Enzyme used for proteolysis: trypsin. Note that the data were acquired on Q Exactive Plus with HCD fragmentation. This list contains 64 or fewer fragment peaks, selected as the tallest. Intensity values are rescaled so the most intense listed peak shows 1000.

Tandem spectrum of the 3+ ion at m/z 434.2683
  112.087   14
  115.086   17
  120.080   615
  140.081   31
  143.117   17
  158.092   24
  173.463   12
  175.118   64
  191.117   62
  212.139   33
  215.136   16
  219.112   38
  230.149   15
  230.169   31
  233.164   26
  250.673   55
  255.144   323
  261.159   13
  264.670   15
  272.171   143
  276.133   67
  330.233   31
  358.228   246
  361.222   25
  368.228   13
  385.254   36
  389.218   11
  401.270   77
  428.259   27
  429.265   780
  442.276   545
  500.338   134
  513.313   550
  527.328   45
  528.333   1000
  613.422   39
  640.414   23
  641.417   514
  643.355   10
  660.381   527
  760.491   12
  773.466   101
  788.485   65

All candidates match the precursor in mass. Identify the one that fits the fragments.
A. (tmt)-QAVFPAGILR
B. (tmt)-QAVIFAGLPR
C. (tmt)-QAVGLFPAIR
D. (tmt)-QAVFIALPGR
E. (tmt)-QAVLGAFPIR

Answer: B

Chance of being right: 0.99
Fragment annotation: 112.087 [immonium R-17] | 120.080 [immonium F] | 158.092 [y1-17] | 175.118 [y1] | 191.117 [int. FA-28] | 219.112 [int. FA] | 230.169 [intact tag] | 233.164 [int. IF-28] | 255.144 [y2-17] | 261.159 [int. IF] | 272.171 [y2] | 276.133 [int. FAG] | 330.233 [a1] | 358.228 [b1] | 368.228 [y3-17] | 385.254 [y3] | 389.218 [int. IFAG] | 401.270 [a2] | 429.265 [b2] | 442.276 [y4] | 500.338 [a3] | 513.313 [y5] | 528.333 [b3] | 613.422 [a4] | 641.417 [b4] | 643.355 [y6-17] | 660.381 [y6] | 760.491 [a5] | 773.466 [y7] | 788.485 [b5]